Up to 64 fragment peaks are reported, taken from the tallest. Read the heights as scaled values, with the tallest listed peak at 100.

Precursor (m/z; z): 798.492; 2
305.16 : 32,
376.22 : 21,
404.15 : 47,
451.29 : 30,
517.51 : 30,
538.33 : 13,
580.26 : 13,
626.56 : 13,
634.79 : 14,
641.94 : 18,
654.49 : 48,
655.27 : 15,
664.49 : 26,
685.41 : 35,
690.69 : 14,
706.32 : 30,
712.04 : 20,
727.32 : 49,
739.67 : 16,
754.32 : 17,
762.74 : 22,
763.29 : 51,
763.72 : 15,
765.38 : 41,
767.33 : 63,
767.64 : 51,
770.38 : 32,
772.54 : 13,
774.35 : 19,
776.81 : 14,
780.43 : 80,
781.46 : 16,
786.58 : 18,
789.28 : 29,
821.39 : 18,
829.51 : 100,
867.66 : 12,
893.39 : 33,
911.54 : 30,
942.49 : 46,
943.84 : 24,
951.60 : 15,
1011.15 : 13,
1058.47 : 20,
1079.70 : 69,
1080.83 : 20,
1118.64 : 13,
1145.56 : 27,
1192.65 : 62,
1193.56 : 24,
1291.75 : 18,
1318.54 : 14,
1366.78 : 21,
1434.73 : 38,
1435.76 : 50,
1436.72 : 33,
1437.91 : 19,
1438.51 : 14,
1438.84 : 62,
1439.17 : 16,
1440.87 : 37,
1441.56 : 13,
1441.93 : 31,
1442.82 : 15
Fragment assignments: 451.29 y1 +K(tmtpro), 538.33 y2 +S, 685.41 y3 +F, 772.54 y4 +S, 829.51 y5 +G, 942.49 y6 +L, 1079.70 y7 +H, 1192.65 y8 +L, 404.15 b1 +(tmtpro)-V, 517.51 b2 +L, 654.49 b3 +H, 767.33 b4 +L, 911.54 b6 +GS, 1058.47 b7 +F, 1145.56 b8 +S, 754.32 y4-18, 376.22 a1, 626.56 a3, 789.28 parent-18^2+, 1080.83 y7 isotope, 1193.56 y8 isotope
Call: (tmtpro)-VLHLGSFSK(tmtpro)
Reliability: very strong
Alternatives: -
Molecular formula: C62[13C]14H124N14[15N]4O18 | Explained intensity: 40% | Bonds covered: 8 of 8 | Organism: Streptomyces formicae | Precursor neutral mass: 1594.969 Da | Order not fixed by the main ion series: none

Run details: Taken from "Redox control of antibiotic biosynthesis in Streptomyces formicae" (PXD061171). Material from Streptomyces formicae was analysed. Experimental condition: material: whole-cell biomass; medium: SFM agar; time: 5 days growth. Digestion was done with trypsin. Mass spectrometer: Orbitrap Eclipse. Fragmentation method: CID. The fragment scans are low resolution (about ±0.5 m/z).